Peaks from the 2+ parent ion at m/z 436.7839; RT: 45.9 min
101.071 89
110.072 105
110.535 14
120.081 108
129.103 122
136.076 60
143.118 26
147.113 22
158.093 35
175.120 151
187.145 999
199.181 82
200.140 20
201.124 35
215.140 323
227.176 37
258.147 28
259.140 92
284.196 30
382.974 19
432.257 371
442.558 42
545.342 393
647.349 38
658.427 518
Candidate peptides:
- TLLLGVTR - 0.95
Matched intensity: 82%
Backbone bonds with an ion: 4 of 7
Precursor neutral mass: 871.553 Da
Peak assignments:
a2: 187.15
y6: 658.43
y5: 545.34
y4: 432.26
b2: 215.14
y1: 175.12
y2-NH3: 259.14
internal-LL-CO: 199.18
internal-LL: 227.18
y1-NH3: 158.09
internal-VT: 201.12
internal-LLG: 284.20
internal-GVT: 258.15

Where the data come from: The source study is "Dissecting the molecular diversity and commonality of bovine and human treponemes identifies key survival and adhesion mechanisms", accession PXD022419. Conditions of this sample: material: cell pellet. The peptides come from proteins digested with trypsin. Instrument used: Q Exactive.